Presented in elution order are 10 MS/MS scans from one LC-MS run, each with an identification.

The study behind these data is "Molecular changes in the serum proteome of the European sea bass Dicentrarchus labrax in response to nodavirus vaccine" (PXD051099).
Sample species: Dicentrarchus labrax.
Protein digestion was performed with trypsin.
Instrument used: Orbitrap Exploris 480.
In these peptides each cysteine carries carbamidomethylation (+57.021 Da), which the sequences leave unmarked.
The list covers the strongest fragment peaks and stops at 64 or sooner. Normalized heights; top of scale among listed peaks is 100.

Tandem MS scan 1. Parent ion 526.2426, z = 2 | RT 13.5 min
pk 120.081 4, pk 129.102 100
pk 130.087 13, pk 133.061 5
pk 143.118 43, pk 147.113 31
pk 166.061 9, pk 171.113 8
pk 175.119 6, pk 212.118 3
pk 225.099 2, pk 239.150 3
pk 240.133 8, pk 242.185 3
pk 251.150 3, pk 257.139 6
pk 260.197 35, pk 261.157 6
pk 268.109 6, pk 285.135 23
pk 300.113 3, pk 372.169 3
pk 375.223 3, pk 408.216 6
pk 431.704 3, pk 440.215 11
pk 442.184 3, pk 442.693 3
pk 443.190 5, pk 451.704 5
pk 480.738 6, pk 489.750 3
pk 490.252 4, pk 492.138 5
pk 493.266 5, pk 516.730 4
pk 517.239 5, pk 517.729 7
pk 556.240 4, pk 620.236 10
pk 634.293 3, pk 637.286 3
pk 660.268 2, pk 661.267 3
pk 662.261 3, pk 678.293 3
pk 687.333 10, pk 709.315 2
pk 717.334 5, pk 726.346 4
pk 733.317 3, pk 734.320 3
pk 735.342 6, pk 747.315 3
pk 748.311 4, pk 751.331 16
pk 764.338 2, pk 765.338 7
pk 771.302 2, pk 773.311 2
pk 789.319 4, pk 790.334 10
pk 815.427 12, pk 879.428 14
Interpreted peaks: 175.119 y1 +R, 634.293 y5, 735.342 y6 +T, 717.334 b6, 300.113 b2-NH3, 517.239 precursor-H2O²⁺, 517.729 precursor-NH3²⁺
Suggested sequence: CRTEAVCR [0.90]
Intensity explained: 6%
Probable second peptide in the scan: AVKNM(ox)DDIK (2+, m/z 525.27): 147.113 y1, 171.113 b2, 260.197 y2, 375.223 y3, 490.252 y4, 637.286 y5, 751.331 y6, 790.334 b7, 879.428 y7

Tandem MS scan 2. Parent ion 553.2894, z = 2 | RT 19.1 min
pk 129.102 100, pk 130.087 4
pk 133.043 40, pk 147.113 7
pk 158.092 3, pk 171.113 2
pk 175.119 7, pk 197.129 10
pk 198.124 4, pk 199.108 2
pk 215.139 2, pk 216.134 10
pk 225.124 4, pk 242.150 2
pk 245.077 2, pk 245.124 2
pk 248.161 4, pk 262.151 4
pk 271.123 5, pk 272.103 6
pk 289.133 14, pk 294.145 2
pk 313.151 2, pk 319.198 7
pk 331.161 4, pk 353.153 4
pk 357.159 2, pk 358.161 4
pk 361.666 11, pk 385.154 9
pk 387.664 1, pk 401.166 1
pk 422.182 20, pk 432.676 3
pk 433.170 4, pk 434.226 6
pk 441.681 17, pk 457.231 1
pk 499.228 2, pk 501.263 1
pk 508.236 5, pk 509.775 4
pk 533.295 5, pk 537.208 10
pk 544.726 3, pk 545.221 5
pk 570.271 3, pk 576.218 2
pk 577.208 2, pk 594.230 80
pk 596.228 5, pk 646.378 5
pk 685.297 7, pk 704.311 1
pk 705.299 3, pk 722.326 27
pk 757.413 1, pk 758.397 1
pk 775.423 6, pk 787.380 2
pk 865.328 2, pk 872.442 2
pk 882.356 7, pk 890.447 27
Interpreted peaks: 147.113 y1 +K, 248.161 y2 +T, 319.198 y3 +A, 434.226 y4 +D, 533.295 y5 +V, 646.378 y6 +L, 775.423 y7 +E, 890.447 y8 +D, 509.775 y9²⁺ +K, 216.134 b2 +SK, 331.161 b3 +D, 787.380 b7, 129.102 y1-H2O, 130.087 y1-NH3, 757.413 y7-H2O, 758.397 y7-NH3, 872.442 y8-H2O, 501.263 y9-NH3²⁺, 198.124 b2-H2O, 199.108 b2-NH3, 313.151 b3-H2O
Suggested sequence: SKDELVDATK [0.99]
Intensity explained: 37%

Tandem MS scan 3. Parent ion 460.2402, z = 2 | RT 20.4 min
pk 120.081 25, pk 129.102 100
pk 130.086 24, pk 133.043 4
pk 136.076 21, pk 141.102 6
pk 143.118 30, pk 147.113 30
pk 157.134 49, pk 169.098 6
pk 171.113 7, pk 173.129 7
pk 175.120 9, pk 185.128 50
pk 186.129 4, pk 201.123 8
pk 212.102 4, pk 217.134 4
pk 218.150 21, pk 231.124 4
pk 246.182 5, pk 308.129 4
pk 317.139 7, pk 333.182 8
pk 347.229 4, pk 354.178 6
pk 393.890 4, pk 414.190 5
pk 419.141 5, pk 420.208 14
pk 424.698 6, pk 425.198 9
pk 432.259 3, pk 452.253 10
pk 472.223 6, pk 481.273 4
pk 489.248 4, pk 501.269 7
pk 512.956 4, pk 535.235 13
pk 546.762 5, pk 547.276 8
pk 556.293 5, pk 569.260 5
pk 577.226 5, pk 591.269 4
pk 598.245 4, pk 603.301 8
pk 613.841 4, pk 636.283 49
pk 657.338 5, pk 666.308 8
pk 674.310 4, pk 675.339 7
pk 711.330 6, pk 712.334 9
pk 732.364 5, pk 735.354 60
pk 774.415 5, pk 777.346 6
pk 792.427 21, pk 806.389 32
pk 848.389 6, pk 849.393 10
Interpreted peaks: 147.113 y1 +K, 218.150 y2 +A, 420.208 y4 +SD, 535.235 y5 +D, 636.283 y6 +T, 735.354 y7 +V, 806.389 y8 +A, 185.128 b2 +LA, 129.102 y1-H2O, 130.086 y1-NH3, 201.123 y2-NH3, 157.134 a2, 143.118 internal AV-CO, 171.113 internal AV, 419.141 internal TDSD, 186.129 b2+i
Suggested sequence: LAVTDSDAK [0.99]
Intensity explained: 60%

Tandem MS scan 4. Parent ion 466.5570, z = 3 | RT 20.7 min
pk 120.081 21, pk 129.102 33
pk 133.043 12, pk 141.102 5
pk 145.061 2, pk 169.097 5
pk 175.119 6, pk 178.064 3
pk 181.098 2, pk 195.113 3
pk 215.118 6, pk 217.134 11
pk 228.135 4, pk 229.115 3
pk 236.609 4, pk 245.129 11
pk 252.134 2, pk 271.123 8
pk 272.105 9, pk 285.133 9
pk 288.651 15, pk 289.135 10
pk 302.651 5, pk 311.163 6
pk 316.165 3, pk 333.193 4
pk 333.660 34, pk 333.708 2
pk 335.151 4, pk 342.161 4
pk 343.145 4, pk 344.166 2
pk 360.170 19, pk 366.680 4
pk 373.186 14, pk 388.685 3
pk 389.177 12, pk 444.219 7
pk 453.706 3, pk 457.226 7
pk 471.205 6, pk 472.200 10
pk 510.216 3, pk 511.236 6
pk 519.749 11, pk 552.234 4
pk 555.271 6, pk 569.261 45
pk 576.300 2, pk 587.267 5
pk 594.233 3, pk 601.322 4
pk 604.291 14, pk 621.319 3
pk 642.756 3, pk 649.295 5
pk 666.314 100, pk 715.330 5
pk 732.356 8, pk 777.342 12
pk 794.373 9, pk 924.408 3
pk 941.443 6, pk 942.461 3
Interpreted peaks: 175.119 y1 +R, 335.151 y2 +C, 236.609 y3²⁺ +H, 569.261 y4 +P, 285.133 y4²⁺, 666.314 y5 +P, 333.660 y5²⁺, 794.373 y6 +Q, 941.443 y7 +F, 519.749 y8²⁺ +P, 555.271 y9²⁺ +A, 289.135 b2 +CK, 360.170 b3 +A, 457.226 b4 +P, 229.115 b4²⁺, 604.291 b5 +F, 302.651 b5²⁺, 732.356 b6 +Q, 366.680 b6²⁺, 552.234 y4-NH3, 649.295 y5-NH3, 777.342 y6-NH3, 389.177 y6-NH3²⁺, 924.408 y7-NH3, 511.236 y8-NH3²⁺, 271.123 b2-H2O, 272.105 b2-NH3, 342.161 b3-H2O, 343.145 b3-NH3, 587.267 b5-NH3, 715.330 b6-NH3, 133.043 a1, 576.300 a5, 141.102 internal AP-CO, 169.097 internal AP, 195.113 internal PP, 217.134 internal PF-CO, 245.129 internal PF, 316.165 internal APF, 373.186 internal PFQ, 120.081 F immonium
Suggested sequence: CKAPFQPPHCR [0.99]
Intensity explained: 78%

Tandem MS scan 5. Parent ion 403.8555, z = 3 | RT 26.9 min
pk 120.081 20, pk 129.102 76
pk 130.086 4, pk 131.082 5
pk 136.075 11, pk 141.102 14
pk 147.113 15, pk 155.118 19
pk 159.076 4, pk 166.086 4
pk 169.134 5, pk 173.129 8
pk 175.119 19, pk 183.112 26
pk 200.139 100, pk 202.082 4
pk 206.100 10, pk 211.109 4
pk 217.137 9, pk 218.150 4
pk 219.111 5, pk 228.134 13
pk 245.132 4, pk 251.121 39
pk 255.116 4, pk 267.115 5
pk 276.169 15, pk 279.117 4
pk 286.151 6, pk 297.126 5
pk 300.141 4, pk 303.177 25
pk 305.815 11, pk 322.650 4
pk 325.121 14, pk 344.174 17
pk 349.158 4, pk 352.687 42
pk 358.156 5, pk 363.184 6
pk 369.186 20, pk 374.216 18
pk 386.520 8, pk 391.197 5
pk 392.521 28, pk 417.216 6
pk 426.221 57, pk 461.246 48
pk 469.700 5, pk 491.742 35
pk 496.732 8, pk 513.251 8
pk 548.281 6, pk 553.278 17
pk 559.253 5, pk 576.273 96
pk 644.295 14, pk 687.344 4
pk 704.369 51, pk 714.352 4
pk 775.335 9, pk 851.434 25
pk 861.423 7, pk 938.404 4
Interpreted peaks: 175.119 y1 +R, 426.221 y3 +HN, 513.251 y4 +S, 644.295 y5 +M, 322.650 y5²⁺, 775.335 y6 +M, 938.404 y7 +Y, 469.700 y7²⁺, 159.076 b2 +AS, 417.216 b4-H2O, 131.082 a2, 136.075 Y immonium
Suggested sequence: ASIYMMSHNR [0.90]
Intensity explained: 14%
Probable second peptide in the scan: NLMFKDSAQR (3+, m/z 403.87): 228.134 b2, 303.177 y2, 374.216 y3, 461.246 y4, 576.273 y5, 704.369 y6, 851.434 y7

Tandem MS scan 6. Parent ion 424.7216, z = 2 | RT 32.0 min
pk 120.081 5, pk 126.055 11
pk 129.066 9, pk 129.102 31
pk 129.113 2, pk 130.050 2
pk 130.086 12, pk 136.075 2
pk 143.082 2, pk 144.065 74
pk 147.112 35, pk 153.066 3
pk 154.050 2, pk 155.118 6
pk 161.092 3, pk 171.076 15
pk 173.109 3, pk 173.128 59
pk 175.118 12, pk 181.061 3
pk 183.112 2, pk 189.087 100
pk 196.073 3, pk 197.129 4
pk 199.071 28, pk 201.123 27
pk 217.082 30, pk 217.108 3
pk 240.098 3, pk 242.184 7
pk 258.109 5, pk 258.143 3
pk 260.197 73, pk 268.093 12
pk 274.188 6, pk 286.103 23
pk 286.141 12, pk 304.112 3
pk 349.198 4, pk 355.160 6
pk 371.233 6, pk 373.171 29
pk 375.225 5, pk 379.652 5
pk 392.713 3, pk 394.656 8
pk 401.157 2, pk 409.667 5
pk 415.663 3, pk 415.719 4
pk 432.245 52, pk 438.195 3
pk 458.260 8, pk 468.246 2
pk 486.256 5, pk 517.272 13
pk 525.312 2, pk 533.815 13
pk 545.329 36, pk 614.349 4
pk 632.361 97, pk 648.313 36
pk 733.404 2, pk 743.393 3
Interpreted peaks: 147.112 y1 +K, 260.197 y2 +I, 375.225 y3 +D, 432.245 y4 +G, 545.329 y5 +L, 632.361 y6 +S, 733.404 y7 +T, 217.082 b2 +DT, 304.112 b3 +S, 129.102 y1-H2O, 130.086 y1-NH3, 242.184 y2-H2O, 614.349 y6-H2O, 199.071 b2-H2O, 286.103 b3-H2O, 189.087 a2, 415.719 precursor-H2O²⁺, 173.128 internal SL-CO, 183.112 internal SL-H2O, 201.123 internal SL, 258.143 internal SLG, 286.141 internal LGD, 373.171 internal SLGD
Suggested sequence: DTSLGDIK [0.99]
Intensity explained: 68%

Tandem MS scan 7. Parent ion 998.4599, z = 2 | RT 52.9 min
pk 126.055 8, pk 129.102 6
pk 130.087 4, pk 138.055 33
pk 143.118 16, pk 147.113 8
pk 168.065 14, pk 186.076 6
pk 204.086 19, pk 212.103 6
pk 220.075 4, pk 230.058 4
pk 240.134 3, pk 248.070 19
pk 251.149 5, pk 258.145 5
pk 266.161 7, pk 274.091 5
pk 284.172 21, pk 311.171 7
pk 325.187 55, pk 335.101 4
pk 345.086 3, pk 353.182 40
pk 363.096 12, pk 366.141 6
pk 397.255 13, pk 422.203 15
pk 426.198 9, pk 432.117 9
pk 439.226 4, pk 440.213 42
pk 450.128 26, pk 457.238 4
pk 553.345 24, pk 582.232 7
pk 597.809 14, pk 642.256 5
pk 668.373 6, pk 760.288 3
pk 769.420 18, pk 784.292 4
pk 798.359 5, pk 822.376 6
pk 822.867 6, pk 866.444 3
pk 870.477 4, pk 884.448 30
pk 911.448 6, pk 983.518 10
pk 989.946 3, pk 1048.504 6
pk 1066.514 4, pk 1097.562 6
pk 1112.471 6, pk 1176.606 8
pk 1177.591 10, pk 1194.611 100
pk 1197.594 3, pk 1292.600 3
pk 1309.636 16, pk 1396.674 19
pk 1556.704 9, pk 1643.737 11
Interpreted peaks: 147.113 y1 +K, 284.172 y2 +H, 397.255 y3 +I, 553.345 y5 +GV, 668.373 y6 +D, 769.420 y7 +T, 884.448 y8 +D, 983.518 y9 +V, 1097.562 y10 +N, 1194.611 y11 +P, 597.809 y11²⁺, 1309.636 y12 +D, 1396.674 y13 +S, 1556.704 y14 +C, 1643.737 y15 +S, 822.376 y15²⁺, 353.182 b4, 440.213 b5 +S, 1112.471 b11, 129.102 y1-H2O, 130.087 y1-NH3, 266.161 y2-H2O, 866.444 y8-H2O, 1176.606 y11-H2O, 1177.591 y11-NH3, 1292.600 y12-NH3, 422.203 b5-H2O, 582.232 b6-H2O, 784.292 b8-H2O, 212.103 a3, 325.187 a4, 989.946 precursor-NH3²⁺, 220.075 internal SC-CO, 230.058 internal SC-H2O, 240.134 internal GIS-H2O, 248.070 internal SC, 251.149 internal IH, 258.145 internal GIS, 311.171 internal PNV, 335.101 internal SCS, 345.086 internal CSD-H2O, 363.096 internal CSD, 426.198 internal DPNV, 450.128 internal SCSD
Suggested sequence: (pyro)-QAGISCSDPNVDTDGVIHK [0.99]
Intensity explained: 79%

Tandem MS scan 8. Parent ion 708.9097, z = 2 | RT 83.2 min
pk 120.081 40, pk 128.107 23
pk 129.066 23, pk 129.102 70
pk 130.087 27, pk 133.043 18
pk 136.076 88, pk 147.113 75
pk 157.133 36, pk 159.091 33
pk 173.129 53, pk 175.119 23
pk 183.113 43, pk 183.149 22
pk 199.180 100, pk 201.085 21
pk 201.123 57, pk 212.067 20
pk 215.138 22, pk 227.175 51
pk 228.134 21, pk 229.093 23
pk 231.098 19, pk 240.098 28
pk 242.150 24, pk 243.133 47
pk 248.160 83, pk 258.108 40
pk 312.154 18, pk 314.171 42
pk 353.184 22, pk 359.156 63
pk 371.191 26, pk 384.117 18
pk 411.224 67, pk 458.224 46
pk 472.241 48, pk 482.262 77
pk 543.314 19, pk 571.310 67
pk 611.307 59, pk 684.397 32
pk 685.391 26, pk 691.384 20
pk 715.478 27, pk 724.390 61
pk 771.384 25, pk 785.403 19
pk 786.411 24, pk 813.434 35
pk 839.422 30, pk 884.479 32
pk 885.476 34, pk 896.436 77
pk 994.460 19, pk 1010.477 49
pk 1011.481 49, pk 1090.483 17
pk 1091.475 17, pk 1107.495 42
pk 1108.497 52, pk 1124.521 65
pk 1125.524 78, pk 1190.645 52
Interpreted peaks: 147.113 y1 +K, 715.478 y7, 1190.645 y11, 227.175 b2 +LL, 129.102 y1-H2O, 130.087 y1-NH3, 201.123 y2-NH3, 543.314 y10-H2O²⁺, 411.224 b4-H2O, 199.180 a2, 133.043 C(cam) immonium
Suggested sequence: LLSDCLTIVIAAK [0.90]
Intensity explained: 22%
Probable second peptide in the scan: VTEQLIEAINNGDLEAYTK (3+, m/z 707.69): 248.160 y2, 458.224 b4, 482.262 y4, 571.310 b5, 611.307 y5, 684.397 b6, 724.390 y6, 813.434 b7, 896.436 y8, 1010.477 y9, 1124.521 y10

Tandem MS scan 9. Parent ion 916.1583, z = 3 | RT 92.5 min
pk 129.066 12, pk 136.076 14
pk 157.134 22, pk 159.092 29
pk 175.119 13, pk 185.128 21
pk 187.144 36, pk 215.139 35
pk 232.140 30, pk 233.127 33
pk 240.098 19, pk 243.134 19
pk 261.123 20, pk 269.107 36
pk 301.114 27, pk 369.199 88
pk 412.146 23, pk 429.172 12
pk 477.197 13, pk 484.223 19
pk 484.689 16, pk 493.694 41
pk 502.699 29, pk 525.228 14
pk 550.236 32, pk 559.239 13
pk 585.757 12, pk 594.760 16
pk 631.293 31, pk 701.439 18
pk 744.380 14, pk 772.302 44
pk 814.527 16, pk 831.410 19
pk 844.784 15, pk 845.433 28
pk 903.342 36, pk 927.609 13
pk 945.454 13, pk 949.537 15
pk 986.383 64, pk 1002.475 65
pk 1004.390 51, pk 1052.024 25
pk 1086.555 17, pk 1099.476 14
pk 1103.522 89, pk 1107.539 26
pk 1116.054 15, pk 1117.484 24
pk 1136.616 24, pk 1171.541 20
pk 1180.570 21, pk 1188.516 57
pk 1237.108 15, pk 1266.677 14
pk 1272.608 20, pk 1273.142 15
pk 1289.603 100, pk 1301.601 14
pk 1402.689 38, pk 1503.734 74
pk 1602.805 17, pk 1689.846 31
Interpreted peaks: 701.439 y6, 814.527 y7 +L, 927.609 y8 +L, 949.537 y17²⁺, 1136.616 y21²⁺, 1266.677 y23²⁺ +PY, 844.784 y23³⁺, 215.139 b2 +LT, 831.410 b8-H2O, 187.144 a2, 136.076 Y immonium
Suggested sequence: LTPYTDASTGQLSQDLQLLANKLQK [0.90]
Intensity explained: 12%

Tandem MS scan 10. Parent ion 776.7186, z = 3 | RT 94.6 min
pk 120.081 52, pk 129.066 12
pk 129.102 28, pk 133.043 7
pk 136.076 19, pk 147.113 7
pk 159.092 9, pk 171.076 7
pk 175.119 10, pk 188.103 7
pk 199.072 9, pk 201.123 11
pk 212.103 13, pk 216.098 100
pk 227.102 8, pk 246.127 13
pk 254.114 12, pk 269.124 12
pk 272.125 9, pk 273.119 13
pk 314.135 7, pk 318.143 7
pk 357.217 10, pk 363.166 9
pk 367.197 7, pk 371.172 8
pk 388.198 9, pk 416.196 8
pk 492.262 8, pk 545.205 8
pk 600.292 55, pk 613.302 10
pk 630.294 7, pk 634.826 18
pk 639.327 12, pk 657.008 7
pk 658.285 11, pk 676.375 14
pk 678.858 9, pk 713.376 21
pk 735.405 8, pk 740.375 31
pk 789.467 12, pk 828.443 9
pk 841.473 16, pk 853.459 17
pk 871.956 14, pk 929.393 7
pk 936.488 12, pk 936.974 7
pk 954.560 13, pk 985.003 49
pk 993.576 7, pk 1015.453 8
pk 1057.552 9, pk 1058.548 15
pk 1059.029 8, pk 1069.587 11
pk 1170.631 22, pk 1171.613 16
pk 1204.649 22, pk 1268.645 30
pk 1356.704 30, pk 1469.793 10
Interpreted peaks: 175.119 y1 +R, 492.262 y4 +AVM(ox), 639.327 y5 +F, 740.375 y6 +T, 853.459 y7 +I, 1057.552 y9 +GF, 1268.645 y11 +PN, 634.826 y11²⁺, 676.375 y6-CH4SO, 1204.649 y11-CH4SO, 545.205 b5-H2O, 658.285 b6-H2O, 201.123 a2, 254.114 internal PSS-H2O, 269.124 internal PNG, 272.125 internal PSS, 416.196 internal PNGF, 120.081 F immonium, 133.043 C(cam) immonium
Suggested sequence: EVSCSIPSSIPNGFITFAVM(ox)R [0.90]
Intensity explained: 31%